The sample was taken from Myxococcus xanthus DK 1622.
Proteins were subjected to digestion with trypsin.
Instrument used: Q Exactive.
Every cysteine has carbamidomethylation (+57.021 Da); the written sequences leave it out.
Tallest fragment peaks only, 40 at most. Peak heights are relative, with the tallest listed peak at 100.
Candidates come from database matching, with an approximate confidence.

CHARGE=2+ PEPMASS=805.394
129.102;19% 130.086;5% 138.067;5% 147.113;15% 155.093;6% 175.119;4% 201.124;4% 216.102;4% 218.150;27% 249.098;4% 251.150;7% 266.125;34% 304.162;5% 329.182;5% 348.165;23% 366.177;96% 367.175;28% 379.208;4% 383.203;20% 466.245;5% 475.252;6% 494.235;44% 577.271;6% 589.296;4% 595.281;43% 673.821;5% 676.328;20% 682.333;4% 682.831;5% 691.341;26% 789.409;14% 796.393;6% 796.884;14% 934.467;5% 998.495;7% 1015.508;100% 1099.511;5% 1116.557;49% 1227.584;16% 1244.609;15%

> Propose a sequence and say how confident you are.
DLHQTPELSNQEAK
ID confidence: 99%

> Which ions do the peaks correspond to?
147.113 = y1, 218.150 = y2, 475.252 = y4, 589.296 = y5, 676.328 = y6, 789.409 = y7, 1015.508 = y9, 1116.557 = y10, 1244.609 = y11, 691.341 = y12^2, 366.177 = b3, 494.235 = b4, 595.281 = b5, 934.467 = b8, 129.102 = y1-H2O, 130.086 = y1-NH3, 329.182 = y3-H2O, 1227.584 = y11-NH3, 682.333 = y12-H2O^2, 682.831 = y12-NH3^2, 348.165 = b3-H2O, 577.271 = b5-H2O, 201.124 = a2, 466.245 = a4, 796.393 = prec-H2O^2, 796.884 = prec-NH3^2, 251.150 = int LH, 266.125 = int HQ, 367.175 = int HQT, 379.208 = int LHQ

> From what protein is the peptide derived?
M20 (Carboxypeptidase Ss1) subfamily protein (MXAN_5097, Q1D272), residues 46 to 59.